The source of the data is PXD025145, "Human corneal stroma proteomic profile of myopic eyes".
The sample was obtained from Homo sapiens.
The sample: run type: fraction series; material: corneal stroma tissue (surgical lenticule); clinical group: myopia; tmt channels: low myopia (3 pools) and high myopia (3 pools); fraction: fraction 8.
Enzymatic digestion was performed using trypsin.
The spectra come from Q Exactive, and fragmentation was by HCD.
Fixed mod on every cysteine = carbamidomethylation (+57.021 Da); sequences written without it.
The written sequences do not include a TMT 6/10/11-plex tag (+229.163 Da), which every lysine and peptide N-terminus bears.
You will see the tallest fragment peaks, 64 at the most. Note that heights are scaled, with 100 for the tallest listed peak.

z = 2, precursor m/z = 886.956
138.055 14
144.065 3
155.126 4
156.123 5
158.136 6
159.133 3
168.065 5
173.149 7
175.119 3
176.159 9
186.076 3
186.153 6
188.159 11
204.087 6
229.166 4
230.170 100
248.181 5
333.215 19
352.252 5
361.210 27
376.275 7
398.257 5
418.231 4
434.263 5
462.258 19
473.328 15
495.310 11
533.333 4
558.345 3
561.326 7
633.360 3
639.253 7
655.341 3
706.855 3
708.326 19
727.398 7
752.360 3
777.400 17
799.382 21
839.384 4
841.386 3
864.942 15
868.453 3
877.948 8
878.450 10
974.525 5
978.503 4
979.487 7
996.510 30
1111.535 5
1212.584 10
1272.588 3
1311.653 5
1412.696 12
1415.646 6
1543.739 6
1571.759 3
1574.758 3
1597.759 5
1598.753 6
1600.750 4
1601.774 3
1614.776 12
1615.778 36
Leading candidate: MTVTDQVNCPK and a sodium ion in place of a proton (+21.982 Da), position not fixed by the fragments (high, 90%)
Ions assigned:
ion	m/z
whole tag	230.170
a1	333.215
b1	361.210
y1	376.275
a2	434.263
b2	462.258
y2	473.328
a3	533.333
b3	561.326
y3	633.360
y10^2	706.855
b5	799.382
prec-18^2	877.948
prec-17^2	878.450
y6	974.525
y7	1111.535
y8	1212.584
y9	1311.653
y10	1412.696